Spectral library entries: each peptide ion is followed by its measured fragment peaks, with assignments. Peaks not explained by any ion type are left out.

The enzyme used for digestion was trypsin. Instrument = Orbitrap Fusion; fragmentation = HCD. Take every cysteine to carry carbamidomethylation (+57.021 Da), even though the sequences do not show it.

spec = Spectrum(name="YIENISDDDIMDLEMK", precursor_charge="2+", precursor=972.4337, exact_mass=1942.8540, masses=[249.16, 277.15, 278.15, 298.14, 316.15, 357.18, 406.20, 407.20, 431.18, 520.24, 520.28, 766.35, 1311.54, 1424.61, 1537.67, 1538.68, 1666.73, 1667.71], heights=[1000, 398, 192, 249, 133, 254, 119, 127, 531, 210, 165, 227, 384, 119, 208, 318, 159, 146], annotation=["a2", "b2", "y2", "internal ISD-H2O", "internal ISD", "internal IEN", "b3", "y3", "internal ISDD", "b4", "y4", "y6", "y11", "b12", "b13", "y13", "b14", "y14"])
Posterior probability: 99%

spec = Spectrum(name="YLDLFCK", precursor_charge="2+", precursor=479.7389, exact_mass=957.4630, masses=[120.08, 129.10, 130.09, 136.08, 147.11, 249.16, 277.15, 307.14, 392.18, 454.21, 567.29, 682.32, 795.40], heights=[574, 314, 157, 1000, 325, 349, 54, 262, 72, 98, 58, 239, 69], annotation=["F immonium", "y1-H2O", "y1-NH3", "Y immonium", "y1", "a2", "b2", "y2", "b3", "y3", "y4", "y5", "y6"])
Posterior probability: 98%

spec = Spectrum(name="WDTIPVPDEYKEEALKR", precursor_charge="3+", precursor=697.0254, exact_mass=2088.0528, masses=[159.09, 175.12, 302.11, 342.13, 385.15, 403.16, 498.23, 689.35, 738.89, 745.42, 787.41, 843.95, 1165.61, 1377.70, 1573.82], heights=[576, 213, 277, 74, 302, 396, 83, 1000, 60, 97, 703, 71, 86, 314, 56], annotation=["W immonium", "y1", "b2", "internal PDE", "b3-H2O", "b3", "b4-H2O", "y11++", "y12++", "y6", "y13++", "y14++", "y9", "y11", "y13"])
Posterior probability: 99%

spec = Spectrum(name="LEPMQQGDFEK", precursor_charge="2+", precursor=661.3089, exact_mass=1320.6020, masses=[120.08, 129.10, 130.09, 147.11, 215.14, 243.13, 258.14, 357.16, 423.22, 540.25, 595.27, 706.31, 723.33, 834.37, 851.39, 982.43, 1079.48], heights=[524, 796, 368, 559, 1000, 408, 198, 199, 191, 535, 229, 133, 171, 284, 325, 287, 542], annotation=["F immonium", "y1-H2O", "y1-NH3", "y1", "a2", "b2", "y2-H2O", "internal PMQ", "y3", "y9++", "y5", "y6-NH3", "y6", "y7-NH3", "y7", "y8", "y9"])
Posterior probability: 99%

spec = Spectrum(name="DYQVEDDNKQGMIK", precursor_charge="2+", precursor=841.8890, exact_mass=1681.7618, masses=[147.11, 200.14, 201.12, 228.13, 229.12, 251.10, 260.20, 279.10, 292.13, 389.15, 407.16, 448.26, 506.22, 559.29, 576.32, 694.33, 704.41, 818.45, 933.48, 1048.51, 1159.54, 1177.55, 1276.61, 1277.62], heights=[301, 99, 74, 74, 38, 1000, 249, 379, 94, 42, 564, 212, 77, 50, 150, 77, 66, 136, 81, 167, 53, 258, 128, 134], annotation=["y1", "internal QV-CO", "internal VE-CO", "internal QV", "internal VE", "a2", "y2", "b2", "internal YQ", "b3-H2O", "b3", "y4", "b4", "y5-NH3", "y5", "y12-NH3++", "y6", "y7", "y8", "y9", "y10-H2O", "y10", "y11", "y11 M+1"])
Posterior probability: 99%

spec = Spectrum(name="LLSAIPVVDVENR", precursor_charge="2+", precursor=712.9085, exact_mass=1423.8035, masses=[175.12, 199.18, 227.17, 254.15, 272.16, 289.16, 296.20, 314.21, 343.16, 357.25, 367.23, 385.24, 517.27, 632.30, 731.37, 927.49], heights=[159, 206, 171, 101, 183, 66, 135, 69, 227, 86, 312, 283, 120, 122, 78, 1000], annotation=["y1", "a2", "b2", "internal LSA-H2O", "internal LSA", "y2", "b3-H2O", "b3", "internal VEN", "a4", "b4-H2O", "b4", "y4", "y5", "y6", "y8"])
Posterior probability: 99%